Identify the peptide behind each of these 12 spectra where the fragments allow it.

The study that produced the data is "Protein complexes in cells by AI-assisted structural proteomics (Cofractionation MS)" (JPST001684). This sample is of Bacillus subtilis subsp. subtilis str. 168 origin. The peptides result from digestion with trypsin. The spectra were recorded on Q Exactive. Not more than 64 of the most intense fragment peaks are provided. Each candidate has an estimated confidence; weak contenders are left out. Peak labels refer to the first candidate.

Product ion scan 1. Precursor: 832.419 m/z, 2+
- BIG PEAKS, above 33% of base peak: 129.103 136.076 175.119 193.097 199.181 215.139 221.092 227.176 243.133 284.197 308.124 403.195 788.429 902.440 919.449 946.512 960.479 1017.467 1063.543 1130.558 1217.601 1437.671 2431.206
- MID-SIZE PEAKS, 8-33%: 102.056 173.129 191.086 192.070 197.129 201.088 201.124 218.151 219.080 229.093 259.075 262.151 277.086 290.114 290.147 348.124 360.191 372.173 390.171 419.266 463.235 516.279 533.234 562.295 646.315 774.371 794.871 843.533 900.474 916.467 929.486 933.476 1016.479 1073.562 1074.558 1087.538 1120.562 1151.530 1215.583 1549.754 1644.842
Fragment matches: 102.056 -> E immonium | 136.076 -> Y immonium | 175.119 -> y1 | 199.181 -> a2 | 227.176 -> b2 | 284.197 -> b3 | 290.114 -> int. GYS-18 | 290.147 -> y2 | 308.124 -> int. GYS | 516.279 -> b5-18 | 533.234 -> y4 | 646.315 -> y5 | 774.371 -> y6 | 902.440 -> y7 | 1017.467 -> y8 | 1130.558 -> y9 | 1437.671 -> y12
Rank 1: LLGYSIN(+0.98)QQIENDR [almost certain]

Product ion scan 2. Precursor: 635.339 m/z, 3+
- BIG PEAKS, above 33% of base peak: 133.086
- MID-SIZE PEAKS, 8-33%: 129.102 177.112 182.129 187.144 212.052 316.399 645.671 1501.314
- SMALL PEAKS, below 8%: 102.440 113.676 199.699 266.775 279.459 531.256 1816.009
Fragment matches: 129.102 -> y1-18 | 187.144 -> y3^2 | 531.256 -> b4
Rank 1: KIC[+71.0371]DQISDSILDEILK [about even]

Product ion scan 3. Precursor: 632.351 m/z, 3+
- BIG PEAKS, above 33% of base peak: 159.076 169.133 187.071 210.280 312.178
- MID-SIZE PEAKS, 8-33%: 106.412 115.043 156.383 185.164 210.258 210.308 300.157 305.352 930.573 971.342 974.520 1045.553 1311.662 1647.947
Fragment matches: 159.076 -> a2 | 187.071 -> b2 | 300.157 -> b3 | 312.178 -> y2 | 974.520 -> y8 | 1045.553 -> y9
Rank 1: GEIVAAPVLALSLSFDHR [highly likely]

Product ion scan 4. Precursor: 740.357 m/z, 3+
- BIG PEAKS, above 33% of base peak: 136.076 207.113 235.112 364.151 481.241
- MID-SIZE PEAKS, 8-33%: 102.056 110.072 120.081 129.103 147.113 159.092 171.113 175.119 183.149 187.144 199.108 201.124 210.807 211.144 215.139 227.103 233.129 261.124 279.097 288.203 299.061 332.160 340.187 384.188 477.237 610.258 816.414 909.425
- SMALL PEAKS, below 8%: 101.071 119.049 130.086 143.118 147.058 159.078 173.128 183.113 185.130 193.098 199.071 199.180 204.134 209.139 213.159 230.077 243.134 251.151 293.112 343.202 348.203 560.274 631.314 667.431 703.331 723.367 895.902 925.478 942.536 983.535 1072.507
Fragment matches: 102.056 -> E immonium | 110.072 -> H immonium | 136.076 -> Y immonium | 183.149 -> int. LP-28 | 185.130 -> int. AL | 199.108 -> int. PE-28 | 207.113 -> a2 | 211.144 -> int. LP | 215.139 -> int. EL-28 | 227.103 -> int. PE | 233.129 -> int. PY-28 | 243.134 -> int. EL | 251.151 -> int. HI | 261.124 -> int. PY | 279.097 -> int. YD | 293.112 -> int. YE | 332.160 -> int. PYA | 340.187 -> int. ELP | 348.203 -> int. PHI | 364.151 -> b3 | 384.188 -> y3 | 477.237 -> b4 | 481.241 -> y4 | 703.331 -> b6 | 723.367 -> y6 | 816.414 -> b7 | 909.425 -> y8
Rank 1: AYELPELPYAYDALEPHID [almost certain]

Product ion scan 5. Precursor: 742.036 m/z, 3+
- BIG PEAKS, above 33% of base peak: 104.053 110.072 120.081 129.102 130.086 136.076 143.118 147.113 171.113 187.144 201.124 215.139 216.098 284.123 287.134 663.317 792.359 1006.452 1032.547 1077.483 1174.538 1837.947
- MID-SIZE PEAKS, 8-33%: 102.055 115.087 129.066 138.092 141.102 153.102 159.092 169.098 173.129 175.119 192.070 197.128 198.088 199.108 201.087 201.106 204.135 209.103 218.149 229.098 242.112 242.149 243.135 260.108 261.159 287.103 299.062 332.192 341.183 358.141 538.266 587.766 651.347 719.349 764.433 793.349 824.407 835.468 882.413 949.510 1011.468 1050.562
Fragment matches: 102.055 -> E immonium | 104.053 -> M immonium | 110.072 -> H immonium | 129.102 -> y1-18 | 130.086 -> y1-17 | 138.092 -> y2^2 | 141.102 -> int. PA-28 | 147.113 -> y1 | 169.098 -> int. PA | 171.113 -> int. TP-28 | 187.144 -> a2 | 197.128 -> b2-18 | 198.088 -> int. NT-18 | 199.108 -> int. TP | 201.087 -> int. EA | 215.139 -> b2 | 216.098 -> int. NT | 260.108 -> int. AMG | 284.123 -> int. PAD | 287.134 -> int. ANT | 332.192 -> y3 | 538.266 -> b5 | 587.766 -> y11^2 | 651.347 -> b6 | 663.317 -> y6 | 764.433 -> b7 | 792.359 -> y7 | 835.468 -> b8 | 949.510 -> b9 | 1006.452 -> y9 | 1032.547 -> b10-18 | 1050.562 -> b10 | 1077.483 -> y10 | 1174.538 -> y11
Rank 1: TLADHLLANTPADVEEAMGQK [almost certain]

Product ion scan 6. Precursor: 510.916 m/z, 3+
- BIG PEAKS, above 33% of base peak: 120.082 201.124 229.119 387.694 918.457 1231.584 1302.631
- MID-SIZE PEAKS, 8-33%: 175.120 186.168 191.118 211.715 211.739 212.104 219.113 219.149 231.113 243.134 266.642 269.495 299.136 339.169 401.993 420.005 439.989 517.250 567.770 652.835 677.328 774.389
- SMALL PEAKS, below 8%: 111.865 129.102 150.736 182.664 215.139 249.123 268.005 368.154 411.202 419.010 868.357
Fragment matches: 175.120 -> y1 | 201.124 -> a2 | 229.119 -> b2 | 411.202 -> y10^3 | 517.250 -> y8^2 | 567.770 -> y9^2 | 918.457 -> y7 | 1231.584 -> y10 | 1302.631 -> y11
Rank 1: DLAPTDLGENC[+71.0371]RR [highly likely]

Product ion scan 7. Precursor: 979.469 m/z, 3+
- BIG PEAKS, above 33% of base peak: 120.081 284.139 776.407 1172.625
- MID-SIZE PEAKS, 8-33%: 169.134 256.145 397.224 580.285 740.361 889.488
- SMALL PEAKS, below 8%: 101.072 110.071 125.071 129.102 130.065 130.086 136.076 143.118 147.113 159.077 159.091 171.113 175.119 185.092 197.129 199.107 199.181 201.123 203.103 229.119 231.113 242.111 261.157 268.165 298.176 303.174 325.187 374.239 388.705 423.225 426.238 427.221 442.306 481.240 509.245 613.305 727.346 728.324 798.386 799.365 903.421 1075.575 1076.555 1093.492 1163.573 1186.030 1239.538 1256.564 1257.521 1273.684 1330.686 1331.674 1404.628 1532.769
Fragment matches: 120.081 -> F immonium | 136.076 -> Y immonium | 159.077 -> int. TG | 159.091 -> W immonium | 169.134 -> int. PV-28 | 171.113 -> a2 | 175.119 -> y1 | 185.092 -> int. TT-18 | 197.129 -> int. PV | 199.107 -> b2 | 201.123 -> int. VQ(+0.98)-28 | 203.103 -> int. TT | 229.119 -> int. VQ(+0.98) | 256.145 -> int. PW-28 | 268.165 -> int. PVA | 284.139 -> int. PW | 298.176 -> b3 | 325.187 -> int. PVAG | 388.705 -> y7^2 | 397.224 -> int. PWI | 427.221 -> b4 | 509.245 -> y4 | 580.285 -> y5 | 613.305 -> b5 | 728.324 -> b6 | 776.407 -> y7 | 799.365 -> b7 | 889.488 -> y8 | 1075.575 -> y9 | 1172.625 -> y10 | 1239.538 -> b12-18 | 1257.521 -> b12 | 1273.684 -> y11 | 1330.686 -> y12 | 1404.628 -> b13 | 1532.769 -> y14
Rank 1: TPVQ(+0.98)WDATENGGFTTGTPWIPVAGNYR [about even]; alternatively TPVQWDATEN(+0.98)GGFTTGTPWIPVAGNYR [less likely]; alternatively TPVQWDATENGGFTTGTPWIPVAGNYR at M+1 [less likely]

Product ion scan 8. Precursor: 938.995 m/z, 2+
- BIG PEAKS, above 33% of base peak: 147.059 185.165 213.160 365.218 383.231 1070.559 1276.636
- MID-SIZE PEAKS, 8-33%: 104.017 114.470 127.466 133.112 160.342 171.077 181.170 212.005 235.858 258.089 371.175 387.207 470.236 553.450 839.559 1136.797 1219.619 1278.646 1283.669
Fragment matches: 185.165 -> a2 | 213.160 -> b2 | 1070.559 -> y10 | 1278.646 -> b13
Rank 1: LVLGTDHAAEAVTGFFTK [about even]

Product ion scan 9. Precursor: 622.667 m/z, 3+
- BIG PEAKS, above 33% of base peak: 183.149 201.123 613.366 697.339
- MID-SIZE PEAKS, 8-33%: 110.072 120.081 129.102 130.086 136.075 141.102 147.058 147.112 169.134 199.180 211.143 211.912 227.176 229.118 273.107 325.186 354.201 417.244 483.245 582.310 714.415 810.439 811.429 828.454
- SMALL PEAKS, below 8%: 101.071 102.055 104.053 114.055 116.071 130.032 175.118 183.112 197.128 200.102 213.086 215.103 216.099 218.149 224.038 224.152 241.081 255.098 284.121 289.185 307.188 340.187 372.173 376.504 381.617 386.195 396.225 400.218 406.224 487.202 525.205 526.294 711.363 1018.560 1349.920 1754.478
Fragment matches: 101.071 -> Q immonium | 102.055 -> E immonium | 129.102 -> y1-18 | 130.086 -> y1-17 | 147.112 -> y1 | 169.134 -> int. PV-28 | 183.149 -> int. LP-28 | 197.128 -> int. PV | 200.102 -> int. QA | 201.123 -> a2 | 211.143 -> int. LP | 215.103 -> int. VD | 216.099 -> int. NT | 218.149 -> y2 | 229.118 -> b2 | 255.098 -> int. E(+14.02)E-18 | 273.107 -> int. E(+14.02)E | 289.185 -> y3 | 307.188 -> y6^2 | 325.186 -> int. PVQ | 354.201 -> int. PLE(+14.02) | 372.173 -> int. E(+14.02)EV | 386.195 -> int. LE(+14.02)E | 396.225 -> int. PVQA | 400.218 -> y4-17 | 406.224 -> y8-17^2 | 417.244 -> y4 | 483.245 -> int. PLE(+14.02)E | 487.202 -> int. E(+14.02)EVD | 582.310 -> b5 | 613.366 -> y6 | 697.339 -> int. PLE(+14.02)EVD | 711.363 -> b6 | 714.415 -> y7 | 811.429 -> y8-17 | 828.454 -> y8
Rank 1: DLPLE(+14.02)EVDINTPVQAAK [about even]; alternatively DLPLEEVD(+14.02)INTPVQAAK [less likely]; alternatively D(+14.02)LPLEEVDINTPVQAAK [less likely]
Localization is not certain.

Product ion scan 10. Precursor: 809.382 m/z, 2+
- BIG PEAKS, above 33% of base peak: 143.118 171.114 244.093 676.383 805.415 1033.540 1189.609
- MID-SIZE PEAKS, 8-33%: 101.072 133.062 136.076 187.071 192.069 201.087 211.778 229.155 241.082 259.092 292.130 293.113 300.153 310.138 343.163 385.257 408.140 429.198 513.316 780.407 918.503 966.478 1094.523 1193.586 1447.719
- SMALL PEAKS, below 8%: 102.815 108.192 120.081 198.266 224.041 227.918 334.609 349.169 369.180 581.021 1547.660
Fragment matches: 101.072 -> Q immonium | 136.076 -> Y immonium | 143.118 -> a2 | 171.114 -> b2 | 292.130 -> y2-18 | 293.113 -> y2-17 | 310.138 -> y2 | 343.163 -> int. QVD | 408.140 -> y3-17 | 780.407 -> b7 | 966.478 -> b9 | 1094.523 -> b10 | 1193.586 -> b11
Rank 1: GIMLHEVGEQVDQY [highly likely]

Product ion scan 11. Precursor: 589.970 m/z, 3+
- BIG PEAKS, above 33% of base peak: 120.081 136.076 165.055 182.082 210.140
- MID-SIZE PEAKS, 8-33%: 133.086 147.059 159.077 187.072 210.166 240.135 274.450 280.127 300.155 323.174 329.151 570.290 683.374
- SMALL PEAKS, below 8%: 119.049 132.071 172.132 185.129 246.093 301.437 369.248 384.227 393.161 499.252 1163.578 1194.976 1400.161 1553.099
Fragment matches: 120.081 -> F immonium | 136.076 -> Y immonium | 159.077 -> a2 | 182.082 -> y1 | 185.129 -> int. AI | 187.072 -> b2 | 246.093 -> int. C[+71.0371]A | 300.155 -> b3 | 329.151 -> y2 | 369.248 -> int. AALL | 384.227 -> int. AIQA | 393.161 -> int. C[+71.0371]AF | 499.252 -> b5 | 570.290 -> b6 | 683.374 -> b7
Rank 1: DAIQAALLAVEVC[+71.0371]AFY [highly likely]

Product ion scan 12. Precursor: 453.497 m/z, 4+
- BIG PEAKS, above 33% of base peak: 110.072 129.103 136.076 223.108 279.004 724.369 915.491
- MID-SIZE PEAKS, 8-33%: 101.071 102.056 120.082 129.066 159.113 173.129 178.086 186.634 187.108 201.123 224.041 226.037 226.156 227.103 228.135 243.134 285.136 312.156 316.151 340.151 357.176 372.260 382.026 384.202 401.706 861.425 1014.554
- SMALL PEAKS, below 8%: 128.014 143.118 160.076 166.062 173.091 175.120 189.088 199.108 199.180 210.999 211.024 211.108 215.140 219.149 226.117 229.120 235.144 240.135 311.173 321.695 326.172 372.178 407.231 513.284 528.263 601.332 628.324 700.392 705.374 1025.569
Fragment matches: 102.056 -> E immonium | 129.103 -> y1-18 | 186.634 -> y3^2 | 211.108 -> b2-17 | 228.135 -> b2 | 235.144 -> y4-18^2 | 340.151 -> b3-17 | 357.176 -> b3 | 372.260 -> y3 | 513.284 -> y9^2 | 601.332 -> y5 | 700.392 -> y6 | 1025.569 -> y9
Rank 1: LNELLSDPEVVNDPKK at M+1 [more likely than not]